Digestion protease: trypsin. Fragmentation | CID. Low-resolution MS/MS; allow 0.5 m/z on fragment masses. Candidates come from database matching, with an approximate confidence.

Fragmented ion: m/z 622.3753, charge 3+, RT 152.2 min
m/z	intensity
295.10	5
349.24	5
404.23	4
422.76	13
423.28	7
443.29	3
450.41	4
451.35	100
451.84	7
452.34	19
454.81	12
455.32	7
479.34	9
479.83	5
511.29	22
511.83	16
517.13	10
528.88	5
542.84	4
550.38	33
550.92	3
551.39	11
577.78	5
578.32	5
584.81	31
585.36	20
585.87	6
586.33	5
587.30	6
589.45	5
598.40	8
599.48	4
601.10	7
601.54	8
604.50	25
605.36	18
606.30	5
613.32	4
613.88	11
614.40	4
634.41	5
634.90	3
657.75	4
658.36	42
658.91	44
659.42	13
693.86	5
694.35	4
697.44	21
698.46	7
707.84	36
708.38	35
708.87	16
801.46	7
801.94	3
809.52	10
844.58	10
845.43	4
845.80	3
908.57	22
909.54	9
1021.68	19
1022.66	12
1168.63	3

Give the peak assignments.
451.35 = y(1) +K[+304.2071], 550.38 = y(2) +V, 697.44 = y(3) +M[+15.9949], 349.24 = y(3)^2, 844.58 = y(4) +F, 422.76 = y(4)^2, 479.34 = y(5)^2 +L, 528.88 = y(6)^2 +V, 809.52 = b(4), 908.57 = b(5) +V, 454.81 = b(5)^2, 1021.68 = b(6) +L, 511.29 = b(6)^2, 1168.63 = b(7) +F, 584.81 = b(7)^2, 658.36 = b(8)^2 +M[+15.9949], 707.84 = b(9)^2 +V, 698.46 = y(3) M+1, 845.43 = y(4) M+1, 909.54 = b(5) M+1, 1022.66 = b(6) M+1

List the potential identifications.
[+304.2071]-ELVYVLFM[+15.9949]VK[+304.2071]
Conf.: 0.99

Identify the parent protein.
DNA-directed RNA polymerase, mitochondrial (POLRMT, O00411), residues 279 to 288.

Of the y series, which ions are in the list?
y1, y2, y3, y4, y5 and y6.